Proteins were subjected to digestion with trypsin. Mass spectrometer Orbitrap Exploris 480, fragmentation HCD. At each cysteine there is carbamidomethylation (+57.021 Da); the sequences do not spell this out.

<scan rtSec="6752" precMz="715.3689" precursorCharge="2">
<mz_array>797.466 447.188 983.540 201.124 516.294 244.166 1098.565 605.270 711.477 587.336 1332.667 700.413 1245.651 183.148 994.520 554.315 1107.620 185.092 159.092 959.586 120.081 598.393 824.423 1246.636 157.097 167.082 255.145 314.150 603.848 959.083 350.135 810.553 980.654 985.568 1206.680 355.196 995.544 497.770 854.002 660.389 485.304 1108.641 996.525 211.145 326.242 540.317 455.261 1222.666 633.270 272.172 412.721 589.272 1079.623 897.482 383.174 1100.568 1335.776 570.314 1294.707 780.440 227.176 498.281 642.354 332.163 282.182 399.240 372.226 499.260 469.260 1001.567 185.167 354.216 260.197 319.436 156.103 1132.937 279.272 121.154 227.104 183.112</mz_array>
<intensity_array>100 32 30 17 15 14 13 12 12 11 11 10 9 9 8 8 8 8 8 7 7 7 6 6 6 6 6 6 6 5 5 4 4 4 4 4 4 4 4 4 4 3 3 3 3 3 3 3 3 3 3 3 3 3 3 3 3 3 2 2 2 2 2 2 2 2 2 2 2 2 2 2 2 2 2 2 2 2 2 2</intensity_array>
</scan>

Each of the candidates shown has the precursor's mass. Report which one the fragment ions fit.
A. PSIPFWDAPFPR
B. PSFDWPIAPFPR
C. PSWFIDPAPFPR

Option B, PSFDWPIAPFPR. Matched b and y ions by option: 6 for A, 14 for B and 6 for C.

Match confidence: firm, 99%
Ion assignments:
797.47	y7
447.19	b4
983.54	y8
516.29	y4
1098.57	y9
605.27	a5
587.34	y5
1332.67	y11
700.41	y6
1245.65	y10
183.15	int PI-CO
185.09	b2
159.09	immonium W
120.08	immonium F
157.10	a2
167.08	b2-H2O
255.15	y2-NH3
314.15	b3-H2O
350.14	int SFD
211.15	int PI
633.27	b5
272.17	y2
570.31	y5-NH3
780.44	y7-NH3
498.28	y4-H2O
332.16	b3
282.18	int PIA
399.24	y7(2+)
499.26	y4-NH3